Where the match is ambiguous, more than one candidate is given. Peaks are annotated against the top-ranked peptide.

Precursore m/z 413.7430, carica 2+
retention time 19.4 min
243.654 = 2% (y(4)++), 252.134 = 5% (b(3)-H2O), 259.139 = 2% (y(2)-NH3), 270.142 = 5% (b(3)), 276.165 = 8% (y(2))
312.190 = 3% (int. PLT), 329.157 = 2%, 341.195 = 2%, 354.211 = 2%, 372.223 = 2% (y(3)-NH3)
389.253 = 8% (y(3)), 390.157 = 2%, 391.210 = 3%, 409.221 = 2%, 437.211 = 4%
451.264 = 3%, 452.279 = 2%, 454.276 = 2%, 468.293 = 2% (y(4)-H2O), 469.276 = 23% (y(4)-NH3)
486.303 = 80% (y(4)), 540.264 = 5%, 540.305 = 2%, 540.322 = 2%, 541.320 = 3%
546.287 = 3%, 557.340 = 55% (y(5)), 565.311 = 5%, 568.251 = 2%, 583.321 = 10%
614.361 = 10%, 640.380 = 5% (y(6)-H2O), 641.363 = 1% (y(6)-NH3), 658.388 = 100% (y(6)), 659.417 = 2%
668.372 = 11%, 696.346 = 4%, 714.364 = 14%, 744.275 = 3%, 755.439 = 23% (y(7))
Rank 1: APTAPLTR (very high)
Precursor mass error: +0.7 ppm | Explained intensity: 77% | Bond coverage: 6 of 7 | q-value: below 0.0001 | Neutral mass: 825.471 Da | Residues the ladder does not order: T7-R8

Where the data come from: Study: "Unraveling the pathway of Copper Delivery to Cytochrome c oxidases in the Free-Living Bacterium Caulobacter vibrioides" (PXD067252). The sample analysed here came from Caulobacter vibrioides NA1000. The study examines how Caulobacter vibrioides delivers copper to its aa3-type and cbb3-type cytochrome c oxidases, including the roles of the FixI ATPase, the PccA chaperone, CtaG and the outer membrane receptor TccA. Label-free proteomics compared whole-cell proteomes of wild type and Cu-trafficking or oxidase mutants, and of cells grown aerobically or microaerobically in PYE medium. Experimental condition: strain: NA1000; material: whole cells. Protease used: trypsin. Instrument used: timsTOF Pro.